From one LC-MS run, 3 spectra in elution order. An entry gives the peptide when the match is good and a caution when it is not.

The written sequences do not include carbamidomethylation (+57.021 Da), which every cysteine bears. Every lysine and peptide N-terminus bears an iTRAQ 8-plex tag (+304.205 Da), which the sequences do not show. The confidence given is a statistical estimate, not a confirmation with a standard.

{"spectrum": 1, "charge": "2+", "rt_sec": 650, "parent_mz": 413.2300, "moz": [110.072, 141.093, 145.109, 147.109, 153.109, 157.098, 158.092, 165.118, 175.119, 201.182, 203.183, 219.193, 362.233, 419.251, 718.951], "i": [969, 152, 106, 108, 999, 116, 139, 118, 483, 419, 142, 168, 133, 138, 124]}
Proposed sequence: unidentified

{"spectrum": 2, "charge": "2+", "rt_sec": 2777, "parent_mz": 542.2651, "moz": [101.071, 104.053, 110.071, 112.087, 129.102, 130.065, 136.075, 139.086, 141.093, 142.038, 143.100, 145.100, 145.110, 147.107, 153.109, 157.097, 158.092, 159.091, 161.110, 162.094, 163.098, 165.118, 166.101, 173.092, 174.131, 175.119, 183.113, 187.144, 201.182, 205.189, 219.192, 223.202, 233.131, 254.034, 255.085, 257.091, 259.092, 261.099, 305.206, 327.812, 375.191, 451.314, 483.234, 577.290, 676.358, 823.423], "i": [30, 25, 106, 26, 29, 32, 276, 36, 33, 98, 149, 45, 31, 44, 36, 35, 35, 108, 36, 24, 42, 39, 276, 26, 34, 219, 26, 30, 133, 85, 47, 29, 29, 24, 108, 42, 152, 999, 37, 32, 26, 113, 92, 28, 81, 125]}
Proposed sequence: none found

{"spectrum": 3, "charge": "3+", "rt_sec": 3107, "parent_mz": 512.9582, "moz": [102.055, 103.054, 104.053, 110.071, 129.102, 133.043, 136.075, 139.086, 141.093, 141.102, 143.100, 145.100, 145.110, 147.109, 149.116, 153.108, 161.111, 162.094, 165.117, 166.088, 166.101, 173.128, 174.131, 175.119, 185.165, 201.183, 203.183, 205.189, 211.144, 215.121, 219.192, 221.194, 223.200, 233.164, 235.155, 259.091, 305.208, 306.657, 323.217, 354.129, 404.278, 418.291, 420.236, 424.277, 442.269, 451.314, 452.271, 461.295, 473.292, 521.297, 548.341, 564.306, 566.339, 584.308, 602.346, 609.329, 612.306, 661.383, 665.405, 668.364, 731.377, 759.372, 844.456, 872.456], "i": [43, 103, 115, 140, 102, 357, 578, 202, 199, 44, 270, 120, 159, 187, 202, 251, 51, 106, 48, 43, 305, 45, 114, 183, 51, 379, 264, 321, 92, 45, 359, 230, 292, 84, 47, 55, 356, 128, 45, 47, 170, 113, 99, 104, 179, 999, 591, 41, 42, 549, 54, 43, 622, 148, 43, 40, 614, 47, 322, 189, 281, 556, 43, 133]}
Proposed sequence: FCFLVDK
Posterior probability: 0.85
Close rivals: none
Peak identities:
ion	m/z
C(cam) immonium	133.043
tag ion	305.208
a1	424.277
y1	451.314
y2	566.339
a2	584.308
b2	612.306
y3	665.405
a3	731.377
b3	759.372
a4	844.456
b4	872.456

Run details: Enzyme: trypsin. For these measurements the instrument was Q Exactive.